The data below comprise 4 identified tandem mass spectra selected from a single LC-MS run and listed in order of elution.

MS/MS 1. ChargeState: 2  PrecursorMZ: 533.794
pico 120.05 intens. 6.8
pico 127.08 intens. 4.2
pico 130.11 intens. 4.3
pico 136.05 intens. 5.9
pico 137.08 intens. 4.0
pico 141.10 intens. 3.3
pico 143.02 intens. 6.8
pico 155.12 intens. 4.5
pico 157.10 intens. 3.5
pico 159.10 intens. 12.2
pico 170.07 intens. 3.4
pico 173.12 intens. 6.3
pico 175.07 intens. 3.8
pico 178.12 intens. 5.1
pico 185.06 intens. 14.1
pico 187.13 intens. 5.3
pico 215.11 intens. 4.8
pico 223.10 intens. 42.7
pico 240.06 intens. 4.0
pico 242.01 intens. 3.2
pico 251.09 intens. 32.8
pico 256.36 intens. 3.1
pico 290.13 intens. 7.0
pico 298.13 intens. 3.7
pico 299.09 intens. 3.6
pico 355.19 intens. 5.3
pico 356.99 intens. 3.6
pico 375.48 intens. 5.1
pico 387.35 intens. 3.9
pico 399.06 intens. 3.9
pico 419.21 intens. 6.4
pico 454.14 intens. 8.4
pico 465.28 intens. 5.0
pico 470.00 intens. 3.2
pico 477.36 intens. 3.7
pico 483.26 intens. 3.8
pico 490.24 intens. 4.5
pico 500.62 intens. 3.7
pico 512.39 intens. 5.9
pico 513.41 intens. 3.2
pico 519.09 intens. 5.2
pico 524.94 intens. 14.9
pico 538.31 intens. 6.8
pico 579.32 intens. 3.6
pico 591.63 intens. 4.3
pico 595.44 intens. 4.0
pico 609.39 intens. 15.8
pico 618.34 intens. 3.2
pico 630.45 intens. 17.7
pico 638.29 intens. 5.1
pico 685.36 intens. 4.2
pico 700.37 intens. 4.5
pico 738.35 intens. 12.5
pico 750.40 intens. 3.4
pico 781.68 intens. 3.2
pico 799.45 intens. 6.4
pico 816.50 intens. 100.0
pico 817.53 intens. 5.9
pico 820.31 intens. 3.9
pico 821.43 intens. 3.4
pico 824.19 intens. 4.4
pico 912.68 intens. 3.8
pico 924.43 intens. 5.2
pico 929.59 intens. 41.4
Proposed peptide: HLWFQGIR(+10.01)
Estimated probability: 99%
Calculated mass: 1065.5748 Da
Protein match: Epiplakin (EPPK1, P58107)
Precursor neutral mass: 1065.573 Da
Peak labels:
pico 120.05 intens. 6.8 = imm F
pico 127.08 intens. 4.2 = ?
pico 130.11 intens. 4.3 = ?
pico 136.05 intens. 5.9 = ?
pico 137.08 intens. 4.0 = ?
pico 141.10 intens. 3.3 = ?
pico 143.02 intens. 6.8 = ?
pico 155.12 intens. 4.5 = ?
pico 157.10 intens. 3.5 = ?
pico 159.10 intens. 12.2 = imm W
pico 170.07 intens. 3.4 = ?
pico 173.12 intens. 6.3 = ?
pico 175.07 intens. 3.8 = ?
pico 178.12 intens. 5.1 = ?
pico 185.06 intens. 14.1 = y1
pico 187.13 intens. 5.3 = ?
pico 215.11 intens. 4.8 = ?
pico 223.10 intens. 42.7 = a2
pico 240.06 intens. 4.0 = ?
pico 242.01 intens. 3.2 = ?
pico 251.09 intens. 32.8 = b2
pico 256.36 intens. 3.1 = ?
pico 290.13 intens. 7.0 = ?
pico 298.13 intens. 3.7 = y2
pico 299.09 intens. 3.6 = ?
pico 355.19 intens. 5.3 = y3
pico 356.99 intens. 3.6 = ?
pico 375.48 intens. 5.1 = ?
pico 387.35 intens. 3.9 = ?
pico 399.06 intens. 3.9 = ?
pico 419.21 intens. 6.4 = b3-H2O
pico 454.14 intens. 8.4 = ?
pico 465.28 intens. 5.0 = ?
pico 470.00 intens. 3.2 = ?
pico 477.36 intens. 3.7 = ?
pico 483.26 intens. 3.8 = y4
pico 490.24 intens. 4.5 = ?
pico 500.62 intens. 3.7 = ?
pico 512.39 intens. 5.9 = ?
pico 513.41 intens. 3.2 = ?
pico 519.09 intens. 5.2 = ?
pico 524.94 intens. 14.9 = parent-H2O++
pico 538.31 intens. 6.8 = ?
pico 579.32 intens. 3.6 = ?
pico 591.63 intens. 4.3 = ?
pico 595.44 intens. 4.0 = ?
pico 609.39 intens. 15.8 = ?
pico 618.34 intens. 3.2 = ?
pico 630.45 intens. 17.7 = y5
pico 638.29 intens. 5.1 = ?
pico 685.36 intens. 4.2 = ?
pico 700.37 intens. 4.5 = ?
pico 738.35 intens. 12.5 = ?
pico 750.40 intens. 3.4 = ?
pico 781.68 intens. 3.2 = ?
pico 799.45 intens. 6.4 = y6-NH3
pico 816.50 intens. 100.0 = y6
pico 817.53 intens. 5.9 = y6 iso1
pico 820.31 intens. 3.9 = ?
pico 821.43 intens. 3.4 = ?
pico 824.19 intens. 4.4 = ?
pico 912.68 intens. 3.8 = ?
pico 924.43 intens. 5.2 = ?
pico 929.59 intens. 41.4 = y7

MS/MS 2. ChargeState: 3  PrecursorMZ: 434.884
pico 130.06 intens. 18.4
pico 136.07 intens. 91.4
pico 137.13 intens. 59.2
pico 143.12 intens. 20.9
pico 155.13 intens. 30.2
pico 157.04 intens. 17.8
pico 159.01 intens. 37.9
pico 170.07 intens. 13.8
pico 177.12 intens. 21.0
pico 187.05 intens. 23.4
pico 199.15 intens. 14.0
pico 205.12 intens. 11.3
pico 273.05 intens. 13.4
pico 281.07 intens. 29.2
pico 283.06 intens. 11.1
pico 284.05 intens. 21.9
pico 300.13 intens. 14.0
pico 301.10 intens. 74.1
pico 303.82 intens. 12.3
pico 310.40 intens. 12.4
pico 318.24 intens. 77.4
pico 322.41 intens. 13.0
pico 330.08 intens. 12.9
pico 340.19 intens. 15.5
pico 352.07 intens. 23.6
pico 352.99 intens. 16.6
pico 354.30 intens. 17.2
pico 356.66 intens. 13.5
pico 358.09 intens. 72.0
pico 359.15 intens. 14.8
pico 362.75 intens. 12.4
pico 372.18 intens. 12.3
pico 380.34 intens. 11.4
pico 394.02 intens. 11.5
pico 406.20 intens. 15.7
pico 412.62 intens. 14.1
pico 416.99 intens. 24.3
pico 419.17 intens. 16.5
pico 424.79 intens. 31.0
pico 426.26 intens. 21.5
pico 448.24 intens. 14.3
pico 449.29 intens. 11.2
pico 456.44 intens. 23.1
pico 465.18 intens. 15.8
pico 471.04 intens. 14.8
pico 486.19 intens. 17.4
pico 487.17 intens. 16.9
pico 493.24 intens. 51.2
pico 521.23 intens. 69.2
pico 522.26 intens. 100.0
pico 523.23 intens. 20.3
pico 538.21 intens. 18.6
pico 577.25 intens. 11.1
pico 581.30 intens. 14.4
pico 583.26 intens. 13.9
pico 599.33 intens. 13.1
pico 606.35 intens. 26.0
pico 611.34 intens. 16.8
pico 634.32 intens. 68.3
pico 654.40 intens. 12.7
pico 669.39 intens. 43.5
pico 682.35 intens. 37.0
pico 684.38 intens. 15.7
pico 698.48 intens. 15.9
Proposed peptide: YHGYIFGFYK(+8.01)
Estimated probability: 99%
Calculated mass: 1301.6324 Da
Protein match: Beta-hexosaminidase subunit beta (HEXB, P07686)
Precursor neutral mass: 1301.630 Da
Peak labels:
pico 130.06 intens. 18.4 = ?
pico 136.07 intens. 91.4 = imm Y
pico 137.13 intens. 59.2 = ?
pico 143.12 intens. 20.9 = ?
pico 155.13 intens. 30.2 = y1
pico 157.04 intens. 17.8 = ?
pico 159.01 intens. 37.9 = ?
pico 170.07 intens. 13.8 = ?
pico 177.12 intens. 21.0 = ?
pico 187.05 intens. 23.4 = ?
pico 199.15 intens. 14.0 = ?
pico 205.12 intens. 11.3 = ?
pico 273.05 intens. 13.4 = ?
pico 281.07 intens. 29.2 = ?
pico 283.06 intens. 11.1 = ?
pico 284.05 intens. 21.9 = ?
pico 300.13 intens. 14.0 = ?
pico 301.10 intens. 74.1 = b2
pico 303.82 intens. 12.3 = ?
pico 310.40 intens. 12.4 = ?
pico 318.24 intens. 77.4 = y2
pico 322.41 intens. 13.0 = ?
pico 330.08 intens. 12.9 = ?
pico 340.19 intens. 15.5 = b3-H2O
pico 352.07 intens. 23.6 = ?
pico 352.99 intens. 16.6 = ?
pico 354.30 intens. 17.2 = ?
pico 356.66 intens. 13.5 = ?
pico 358.09 intens. 72.0 = b3
pico 359.15 intens. 14.8 = b3 iso1
pico 362.75 intens. 12.4 = ?
pico 372.18 intens. 12.3 = ?
pico 380.34 intens. 11.4 = ?
pico 394.02 intens. 11.5 = ?
pico 406.20 intens. 15.7 = ?
pico 412.62 intens. 14.1 = ?
pico 416.99 intens. 24.3 = ?
pico 419.17 intens. 16.5 = ?
pico 424.79 intens. 31.0 = ?
pico 426.26 intens. 21.5 = ?
pico 448.24 intens. 14.3 = y3-NH3
pico 449.29 intens. 11.2 = ?
pico 456.44 intens. 23.1 = ?
pico 465.18 intens. 15.8 = y3
pico 471.04 intens. 14.8 = ?
pico 486.19 intens. 17.4 = ?
pico 487.17 intens. 16.9 = ?
pico 493.24 intens. 51.2 = b8++
pico 521.23 intens. 69.2 = b4
pico 522.26 intens. 100.0 = y4
pico 523.23 intens. 20.3 = y4 iso1
pico 538.21 intens. 18.6 = ?
pico 577.25 intens. 11.1 = ?
pico 581.30 intens. 14.4 = ?
pico 583.26 intens. 13.9 = ?
pico 599.33 intens. 13.1 = ?
pico 606.35 intens. 26.0 = ?
pico 611.34 intens. 16.8 = ?
pico 634.32 intens. 68.3 = b5
pico 654.40 intens. 12.7 = ?
pico 669.39 intens. 43.5 = y5
pico 682.35 intens. 37.0 = ?
pico 684.38 intens. 15.7 = ?
pico 698.48 intens. 15.9 = ?

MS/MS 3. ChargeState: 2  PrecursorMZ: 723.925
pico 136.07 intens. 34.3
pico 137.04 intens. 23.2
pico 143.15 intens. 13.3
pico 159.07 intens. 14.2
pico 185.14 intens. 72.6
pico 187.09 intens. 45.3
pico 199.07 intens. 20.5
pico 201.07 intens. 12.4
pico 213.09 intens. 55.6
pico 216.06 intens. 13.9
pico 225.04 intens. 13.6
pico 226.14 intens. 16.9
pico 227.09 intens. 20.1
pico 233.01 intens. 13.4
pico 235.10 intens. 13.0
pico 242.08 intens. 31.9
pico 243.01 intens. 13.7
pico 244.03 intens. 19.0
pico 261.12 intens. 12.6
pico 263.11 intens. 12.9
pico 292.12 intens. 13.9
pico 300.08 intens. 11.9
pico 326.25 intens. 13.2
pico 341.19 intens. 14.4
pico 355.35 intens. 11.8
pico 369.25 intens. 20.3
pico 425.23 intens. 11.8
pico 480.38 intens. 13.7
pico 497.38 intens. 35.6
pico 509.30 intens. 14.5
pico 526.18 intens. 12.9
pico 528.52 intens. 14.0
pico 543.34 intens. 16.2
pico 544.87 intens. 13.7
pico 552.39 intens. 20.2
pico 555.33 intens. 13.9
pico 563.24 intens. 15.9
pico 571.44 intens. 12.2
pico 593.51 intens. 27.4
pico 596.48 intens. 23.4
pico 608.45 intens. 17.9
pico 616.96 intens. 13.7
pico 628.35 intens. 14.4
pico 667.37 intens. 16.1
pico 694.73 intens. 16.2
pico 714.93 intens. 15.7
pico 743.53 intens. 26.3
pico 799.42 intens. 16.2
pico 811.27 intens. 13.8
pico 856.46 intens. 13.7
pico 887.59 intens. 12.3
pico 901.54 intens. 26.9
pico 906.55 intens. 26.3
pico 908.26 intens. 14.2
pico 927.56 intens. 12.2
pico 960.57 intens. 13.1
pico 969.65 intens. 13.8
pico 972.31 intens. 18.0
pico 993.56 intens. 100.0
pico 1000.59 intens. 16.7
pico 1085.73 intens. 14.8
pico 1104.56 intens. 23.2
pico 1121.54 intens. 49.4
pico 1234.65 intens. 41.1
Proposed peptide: LVIQSYFVQTLK(+8.01)
Estimated probability: 99%
Calculated mass: 1445.8374 Da
Protein match: Intraflagellar transport protein 25 homolog (IFT25, Q9Y547)
Precursor neutral mass: 1445.835 Da
Peak labels:
pico 136.07 intens. 34.3 = imm Y
pico 137.04 intens. 23.2 = ?
pico 143.15 intens. 13.3 = ?
pico 159.07 intens. 14.2 = ?
pico 185.14 intens. 72.6 = a2
pico 187.09 intens. 45.3 = ?
pico 199.07 intens. 20.5 = ?
pico 201.07 intens. 12.4 = ?
pico 213.09 intens. 55.6 = b2
pico 216.06 intens. 13.9 = ?
pico 225.04 intens. 13.6 = ?
pico 226.14 intens. 16.9 = ?
pico 227.09 intens. 20.1 = ?
pico 233.01 intens. 13.4 = ?
pico 235.10 intens. 13.0 = ?
pico 242.08 intens. 31.9 = ?
pico 243.01 intens. 13.7 = ?
pico 244.03 intens. 19.0 = ?
pico 261.12 intens. 12.6 = ?
pico 263.11 intens. 12.9 = ?
pico 292.12 intens. 13.9 = ?
pico 300.08 intens. 11.9 = ?
pico 326.25 intens. 13.2 = b3
pico 341.19 intens. 14.4 = ?
pico 355.35 intens. 11.8 = ?
pico 369.25 intens. 20.3 = y3
pico 425.23 intens. 11.8 = ?
pico 480.38 intens. 13.7 = y4-NH3
pico 497.38 intens. 35.6 = y4
pico 509.30 intens. 14.5 = ?
pico 526.18 intens. 12.9 = ?
pico 528.52 intens. 14.0 = ?
pico 543.34 intens. 16.2 = ?
pico 544.87 intens. 13.7 = ?
pico 552.39 intens. 20.2 = ?
pico 555.33 intens. 13.9 = ?
pico 563.24 intens. 15.9 = ?
pico 571.44 intens. 12.2 = ?
pico 593.51 intens. 27.4 = ?
pico 596.48 intens. 23.4 = y5
pico 608.45 intens. 17.9 = ?
pico 616.96 intens. 13.7 = ?
pico 628.35 intens. 14.4 = ?
pico 667.37 intens. 16.1 = y11++
pico 694.73 intens. 16.2 = ?
pico 714.93 intens. 15.7 = parent-H2O++
pico 743.53 intens. 26.3 = y6
pico 799.42 intens. 16.2 = ?
pico 811.27 intens. 13.8 = ?
pico 856.46 intens. 13.7 = ?
pico 887.59 intens. 12.3 = ?
pico 901.54 intens. 26.9 = ?
pico 906.55 intens. 26.3 = y7
pico 908.26 intens. 14.2 = ?
pico 927.56 intens. 12.2 = ?
pico 960.57 intens. 13.1 = ?
pico 969.65 intens. 13.8 = ?
pico 972.31 intens. 18.0 = ?
pico 993.56 intens. 100.0 = y8
pico 1000.59 intens. 16.7 = ?
pico 1085.73 intens. 14.8 = ?
pico 1104.56 intens. 23.2 = y9-NH3
pico 1121.54 intens. 49.4 = y9
pico 1234.65 intens. 41.1 = y10

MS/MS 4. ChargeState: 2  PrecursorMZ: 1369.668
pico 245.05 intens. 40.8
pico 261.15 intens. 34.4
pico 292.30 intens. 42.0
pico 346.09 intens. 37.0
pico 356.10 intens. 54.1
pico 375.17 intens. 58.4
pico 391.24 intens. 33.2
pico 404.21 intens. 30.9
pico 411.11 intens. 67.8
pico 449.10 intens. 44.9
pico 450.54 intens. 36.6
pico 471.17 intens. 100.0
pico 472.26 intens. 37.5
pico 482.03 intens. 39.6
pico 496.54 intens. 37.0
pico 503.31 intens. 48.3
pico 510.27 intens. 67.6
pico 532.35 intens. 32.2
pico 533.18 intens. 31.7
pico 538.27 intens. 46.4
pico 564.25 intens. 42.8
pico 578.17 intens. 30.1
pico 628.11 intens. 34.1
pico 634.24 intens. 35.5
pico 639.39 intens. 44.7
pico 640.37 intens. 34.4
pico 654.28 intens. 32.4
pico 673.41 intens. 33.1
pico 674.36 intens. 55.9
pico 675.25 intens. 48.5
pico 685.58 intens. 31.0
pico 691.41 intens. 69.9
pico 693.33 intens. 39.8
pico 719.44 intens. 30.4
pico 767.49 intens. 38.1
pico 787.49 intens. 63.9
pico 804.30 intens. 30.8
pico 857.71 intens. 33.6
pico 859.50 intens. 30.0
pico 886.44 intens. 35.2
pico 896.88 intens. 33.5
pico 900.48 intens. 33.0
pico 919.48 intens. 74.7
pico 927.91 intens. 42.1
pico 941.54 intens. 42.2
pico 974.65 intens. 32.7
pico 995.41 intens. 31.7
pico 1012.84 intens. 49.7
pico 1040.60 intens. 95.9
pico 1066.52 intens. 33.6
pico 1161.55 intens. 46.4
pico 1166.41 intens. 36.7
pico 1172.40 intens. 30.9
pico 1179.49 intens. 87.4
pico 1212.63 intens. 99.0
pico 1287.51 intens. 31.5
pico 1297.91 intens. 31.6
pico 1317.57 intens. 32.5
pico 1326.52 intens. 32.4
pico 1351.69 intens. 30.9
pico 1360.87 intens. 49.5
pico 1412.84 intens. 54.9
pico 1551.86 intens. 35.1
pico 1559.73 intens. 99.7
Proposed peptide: YGAFVK(+8.01)PAVVTVGDFPEEDYGLDEI
Estimated probability: 90%
Calculated mass: 2737.3254 Da
Protein match: Tubulin-folding cofactor B (TBCB, Q99426)
Precursor neutral mass: 2737.321 Da
Peak labels:
pico 245.05 intens. 40.8 = ?
pico 261.15 intens. 34.4 = y2
pico 292.30 intens. 42.0 = ?
pico 346.09 intens. 37.0 = ?
pico 356.10 intens. 54.1 = ?
pico 375.17 intens. 58.4 = ?
pico 391.24 intens. 33.2 = ?
pico 404.21 intens. 30.9 = ?
pico 411.11 intens. 67.8 = ?
pico 449.10 intens. 44.9 = ?
pico 450.54 intens. 36.6 = ?
pico 471.17 intens. 100.0 = ?
pico 472.26 intens. 37.5 = ?
pico 482.03 intens. 39.6 = ?
pico 496.54 intens. 37.0 = ?
pico 503.31 intens. 48.3 = ?
pico 510.27 intens. 67.6 = ?
pico 532.35 intens. 32.2 = ?
pico 533.18 intens. 31.7 = ?
pico 538.27 intens. 46.4 = b5
pico 564.25 intens. 42.8 = ?
pico 578.17 intens. 30.1 = ?
pico 628.11 intens. 34.1 = ?
pico 634.24 intens. 35.5 = ?
pico 639.39 intens. 44.7 = ?
pico 640.37 intens. 34.4 = ?
pico 654.28 intens. 32.4 = ?
pico 673.41 intens. 33.1 = ?
pico 674.36 intens. 55.9 = b6
pico 675.25 intens. 48.5 = ?
pico 685.58 intens. 31.0 = ?
pico 691.41 intens. 69.9 = ?
pico 693.33 intens. 39.8 = ?
pico 719.44 intens. 30.4 = ?
pico 767.49 intens. 38.1 = ?
pico 787.49 intens. 63.9 = ?
pico 804.30 intens. 30.8 = ?
pico 857.71 intens. 33.6 = ?
pico 859.50 intens. 30.0 = ?
pico 886.44 intens. 35.2 = ?
pico 896.88 intens. 33.5 = ?
pico 900.48 intens. 33.0 = ?
pico 919.48 intens. 74.7 = ?
pico 927.91 intens. 42.1 = ?
pico 941.54 intens. 42.2 = b9
pico 974.65 intens. 32.7 = ?
pico 995.41 intens. 31.7 = ?
pico 1012.84 intens. 49.7 = ?
pico 1040.60 intens. 95.9 = b10
pico 1066.52 intens. 33.6 = ?
pico 1161.55 intens. 46.4 = ?
pico 1166.41 intens. 36.7 = ?
pico 1172.40 intens. 30.9 = ?
pico 1179.49 intens. 87.4 = y10
pico 1212.63 intens. 99.0 = ?
pico 1287.51 intens. 31.5 = ?
pico 1297.91 intens. 31.6 = ?
pico 1317.57 intens. 32.5 = ?
pico 1326.52 intens. 32.4 = y11
pico 1351.69 intens. 30.9 = ?
pico 1360.87 intens. 49.5 = parent-H2O++
pico 1412.84 intens. 54.9 = b14
pico 1551.86 intens. 35.1 = ?
pico 1559.73 intens. 99.7 = ?

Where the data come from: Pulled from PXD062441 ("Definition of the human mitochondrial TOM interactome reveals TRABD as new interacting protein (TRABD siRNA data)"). In terms of species, the sample is from Homo sapiens. The study maps the human mitochondrial TOM complex interactome and identifies TRABD as a new interactor. In this dataset, HEK293 cells were treated with TRABD siRNA or non-targeting siRNA, SILAC labelled, and lysates were mixed to measure the effect of TRABD knockdown on the cellular proteome, in four biological replicates with a label switch. Conditions of this sample: strain: HEK293 Flp-In T-REx; material: whole cell lysate; medium: SILAC DMEM high glucose with 10% dialyzed FBS; time: 72 h after siRNA transfection; silac mix: TRABD siRNA versus non-targeting siRNA. Proteins were subjected to digestion with trypsin. The instrument was Orbitrap Ascend, and the fragmentation method was HCD. Fragment m/z values are accurate only to about 0.5.